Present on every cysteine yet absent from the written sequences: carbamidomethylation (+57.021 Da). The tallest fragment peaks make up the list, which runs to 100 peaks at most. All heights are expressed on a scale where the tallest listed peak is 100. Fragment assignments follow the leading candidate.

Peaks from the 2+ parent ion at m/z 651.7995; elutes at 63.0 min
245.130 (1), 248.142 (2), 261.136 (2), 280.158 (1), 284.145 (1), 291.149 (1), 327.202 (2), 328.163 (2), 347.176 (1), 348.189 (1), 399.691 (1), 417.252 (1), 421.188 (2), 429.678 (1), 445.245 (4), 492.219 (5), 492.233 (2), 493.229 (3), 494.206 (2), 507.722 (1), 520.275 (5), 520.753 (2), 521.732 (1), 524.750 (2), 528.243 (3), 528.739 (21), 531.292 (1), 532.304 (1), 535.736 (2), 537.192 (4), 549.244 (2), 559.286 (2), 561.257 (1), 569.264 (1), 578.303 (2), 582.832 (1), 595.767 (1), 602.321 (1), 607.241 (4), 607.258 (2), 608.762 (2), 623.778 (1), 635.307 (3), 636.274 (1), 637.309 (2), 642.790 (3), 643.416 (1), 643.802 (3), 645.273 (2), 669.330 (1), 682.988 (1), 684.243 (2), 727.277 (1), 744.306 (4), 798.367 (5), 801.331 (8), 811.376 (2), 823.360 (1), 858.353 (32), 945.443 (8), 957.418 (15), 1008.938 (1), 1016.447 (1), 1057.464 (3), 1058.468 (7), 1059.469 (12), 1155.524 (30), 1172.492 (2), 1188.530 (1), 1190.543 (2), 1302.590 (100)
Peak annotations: prec = 1302.590, y8 = 858.353, y11 = 1155.524, y9 = 957.418, y7 = 801.331, y10 = 1058.468, y4 = 492.219, b4 = 445.245, y6 = 744.306, prec-H2O(2+) = 642.790, b6 = 559.286, y5 = 607.258, b3-H2O = 328.163, b8 = 811.376, y3 = 421.188, a4 = 417.252, y8(2+) = 429.678, b2 = 245.130, y11-H2O(2+) = 569.264, a6 = 531.292, y6-NH3 = 727.277
Hits:
1) FPTVGGHDAMDR - almost certain, 99%
Mods: none | Formula: C55H83N17O18S | Precursor mass error: +1.7 ppm | Cleavages seen: 9 of 11 | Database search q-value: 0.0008 | Protein match: Outer membrane protein beta-barrel domain-containing protein (BKM63_07515, A0A1J7CAI1) | Precursor neutral mass: 1301.584 Da | Order not fixed by the main ion series: M10-R12

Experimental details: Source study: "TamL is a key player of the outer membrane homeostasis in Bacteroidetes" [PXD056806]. Sample species: Flavobacterium johnsoniae. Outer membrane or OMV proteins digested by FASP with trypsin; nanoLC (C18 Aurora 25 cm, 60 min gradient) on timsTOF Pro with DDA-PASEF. Sample details: medium: CYE medium. Enzyme: trypsin. Which instrument? timsTOF Pro.